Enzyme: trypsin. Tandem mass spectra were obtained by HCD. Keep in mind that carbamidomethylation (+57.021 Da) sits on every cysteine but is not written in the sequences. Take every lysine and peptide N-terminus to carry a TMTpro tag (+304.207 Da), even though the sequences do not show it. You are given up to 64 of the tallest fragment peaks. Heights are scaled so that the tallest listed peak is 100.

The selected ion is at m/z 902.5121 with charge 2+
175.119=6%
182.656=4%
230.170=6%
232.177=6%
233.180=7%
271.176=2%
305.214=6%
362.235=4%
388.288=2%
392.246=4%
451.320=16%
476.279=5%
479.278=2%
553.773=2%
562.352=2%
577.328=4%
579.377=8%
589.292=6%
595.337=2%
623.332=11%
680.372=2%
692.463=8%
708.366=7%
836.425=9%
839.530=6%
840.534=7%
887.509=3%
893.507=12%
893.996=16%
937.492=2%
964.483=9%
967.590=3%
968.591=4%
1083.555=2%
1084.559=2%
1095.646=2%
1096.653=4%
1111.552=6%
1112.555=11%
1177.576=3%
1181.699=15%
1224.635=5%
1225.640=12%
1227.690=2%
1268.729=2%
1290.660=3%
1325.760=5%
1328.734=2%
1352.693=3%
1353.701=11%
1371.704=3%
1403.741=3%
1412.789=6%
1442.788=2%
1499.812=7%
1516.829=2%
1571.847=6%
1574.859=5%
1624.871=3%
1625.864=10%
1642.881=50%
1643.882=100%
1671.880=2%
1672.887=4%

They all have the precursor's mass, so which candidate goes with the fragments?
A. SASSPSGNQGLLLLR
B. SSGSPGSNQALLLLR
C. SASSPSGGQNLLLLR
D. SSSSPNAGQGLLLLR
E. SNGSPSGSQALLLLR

The answer is SSGSPGSNQALLLLR, option B. The b and y ion matches total 7 for A, 12 for B, 7 for C, 9 for D and 7 for E.

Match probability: 0.95
Marked peaks: 175.119: y1 | 1181.699: y11 | 1268.729: y12 | 1325.760: y13 | 1412.789: y14 | 392.246: b1 | 479.278: b2 | 623.332: b4 | 1177.576: b10 | 1290.660: b11 | 1403.741: b12 | 1516.829: b13 | 271.176: y2-NH3 | 1499.812: b13-NH3 | 595.337: a4 | 893.507: precursor-H2O++ | 893.996: precursor-NH3++ | 305.214: tag ion
Probable second peptide in the scan: GNTMQQFLQK [z=2] - 451.320: y1 | 476.279: b2 | 577.328: b3 | 579.377: y2 | 692.463: y3 | 708.366: b4 | 836.425: b5 | 839.530: y4 | 964.483: b6 | 967.590: y5 | 1095.646: y6 | 1111.552: b7 | 1224.635: b8 | 1352.693: b9